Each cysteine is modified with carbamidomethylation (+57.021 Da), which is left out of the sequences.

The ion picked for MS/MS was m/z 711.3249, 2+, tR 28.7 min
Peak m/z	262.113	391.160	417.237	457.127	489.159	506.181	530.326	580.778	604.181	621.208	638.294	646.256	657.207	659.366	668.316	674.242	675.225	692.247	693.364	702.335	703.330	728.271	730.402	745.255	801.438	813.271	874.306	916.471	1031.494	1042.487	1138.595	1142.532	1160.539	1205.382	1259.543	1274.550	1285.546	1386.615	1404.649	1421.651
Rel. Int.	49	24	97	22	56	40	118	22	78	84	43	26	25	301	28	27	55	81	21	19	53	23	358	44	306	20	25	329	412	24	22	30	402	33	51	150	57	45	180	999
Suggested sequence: FNEDDAAEIIER - firm
Mods: none
Molecular formula: C60H92N16O24
Error: -8.3 ppm
Explained intensity: 82%
Backbone bonds with an ion: 8 of 11
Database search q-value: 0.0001
Source protein: Uncharacterized protein (PDIGIT_LOCUS15747, A0A9W4UY24)
Position in protein: 77-88
Taxon: Periconia digitata
Observed mass: 1420.635 Da
Peptide ends: one end was not made by the enzyme
Ion assignments:
ion	m/z
y3 +IER	417.237
y4 +I	530.326
y5 +E	659.366
y6 +A	730.402
y7 +A	801.438
y8 +D	916.471
y9 +D	1031.494
y10 +E	1160.539
y10++	580.778
b2 +FN	262.113
b3 +E	391.160
b4 +D	506.181
b5 +D	621.208
b6 +A	692.247
y10-H2O	1142.532
b4-NH3	489.159
b5-NH3	604.181
b6-H2O	674.242
b6-NH3	675.225
b8-H2O	874.306
precursor-H2O++	702.335
precursor	1421.651

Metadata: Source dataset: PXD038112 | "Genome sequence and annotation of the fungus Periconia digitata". The biological material was derived from Periconia digitata. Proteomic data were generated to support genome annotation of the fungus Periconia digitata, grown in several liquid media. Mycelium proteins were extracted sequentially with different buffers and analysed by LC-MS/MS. Experimental condition: strain: Y3 (CNCM I-4278); material: mycelium. Cleavage enzyme: trypsin. Spectra from timsTOF Pro.